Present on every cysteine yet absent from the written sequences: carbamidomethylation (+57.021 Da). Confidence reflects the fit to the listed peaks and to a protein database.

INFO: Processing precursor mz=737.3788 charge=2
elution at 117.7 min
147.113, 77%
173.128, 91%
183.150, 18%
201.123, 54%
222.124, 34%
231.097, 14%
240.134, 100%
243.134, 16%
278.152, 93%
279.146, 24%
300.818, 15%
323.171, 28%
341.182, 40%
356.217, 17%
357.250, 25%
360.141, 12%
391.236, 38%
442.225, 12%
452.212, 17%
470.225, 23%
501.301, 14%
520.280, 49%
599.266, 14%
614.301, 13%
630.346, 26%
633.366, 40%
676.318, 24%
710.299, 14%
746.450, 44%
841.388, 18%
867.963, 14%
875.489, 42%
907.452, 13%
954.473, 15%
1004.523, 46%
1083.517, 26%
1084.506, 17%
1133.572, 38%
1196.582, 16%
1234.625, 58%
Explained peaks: 147.113 is y1+; 222.124 is b2-H2O+; 231.097 is internal TE; 240.134 is b2+; 243.134 is internal EL; 278.152 is y2+; 323.171 is b3-H2O+; 341.182 is b3+; 356.217 is internal ELL; 360.141 is internal TEE; 391.236 is y3+; 442.225 is a4+; 452.212 is b4-H2O+; 470.225 is b4+; 520.280 is y4+; 599.266 is b5+; 633.366 is y5+; 710.299 is b6-H2O+; 746.450 is y6+; 841.388 is b7+; 875.489 is y7+; 954.473 is b8+; 1004.523 is y8+; 1083.517 is b9+; 1133.572 is y9+; 1234.625 is y10+
Suggested sequence: [-17.0265]-QKTEEELLEIMK
Confidence in the match: 0.99
Calculated mass: 1472.7432 Da | Mass error: -0.1 ppm | Intensity explained: 72% | Cleavages seen: 10 of 11 | Protein: Liver carboxylesterase 1F (Ces1f, Q64573) | Protein's organism: Rattus norvegicus | Measured neutral mass: 1472.743 Da | Residues whose order the peaks leave open: Q1-K2

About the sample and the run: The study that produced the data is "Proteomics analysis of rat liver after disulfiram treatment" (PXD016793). Biological source: Rattus norvegicus. Sample conditions: strain: Sprague-Dawley; material: liver; treatment: none (standard diet alone); dose: 0 mg/kg body weight; medium: standard diet; time: 12 weeks. The proteins had been digested by trypsin. Instrument: Q Exactive (fragmentation by HCD).